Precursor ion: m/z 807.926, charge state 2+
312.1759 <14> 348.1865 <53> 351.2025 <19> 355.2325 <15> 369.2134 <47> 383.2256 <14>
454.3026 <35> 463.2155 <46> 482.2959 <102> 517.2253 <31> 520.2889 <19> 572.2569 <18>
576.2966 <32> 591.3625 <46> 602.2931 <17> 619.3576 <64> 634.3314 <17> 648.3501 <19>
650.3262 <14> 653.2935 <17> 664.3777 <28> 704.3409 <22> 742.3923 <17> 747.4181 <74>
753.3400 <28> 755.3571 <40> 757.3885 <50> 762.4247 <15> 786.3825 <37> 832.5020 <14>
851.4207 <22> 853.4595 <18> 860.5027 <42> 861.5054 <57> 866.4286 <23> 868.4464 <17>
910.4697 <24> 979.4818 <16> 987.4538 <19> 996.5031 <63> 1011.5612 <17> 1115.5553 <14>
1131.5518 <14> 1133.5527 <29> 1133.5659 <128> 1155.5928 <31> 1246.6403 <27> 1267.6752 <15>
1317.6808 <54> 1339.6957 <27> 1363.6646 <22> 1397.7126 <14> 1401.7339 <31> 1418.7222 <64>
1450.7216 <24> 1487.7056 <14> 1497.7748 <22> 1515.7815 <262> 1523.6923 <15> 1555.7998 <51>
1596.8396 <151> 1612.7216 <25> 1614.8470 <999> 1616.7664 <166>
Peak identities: nothing assigned
First choice: unassigned
Measured neutral mass: 1613.837 Da

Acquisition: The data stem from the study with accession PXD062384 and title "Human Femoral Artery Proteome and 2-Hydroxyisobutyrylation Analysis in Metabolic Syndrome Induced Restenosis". Organism: Homo sapiens. The peptides result from digestion with trypsin. Measured on timsTOF Pro. Fragments with a clear isotope pattern were recalculated as singly charged ions.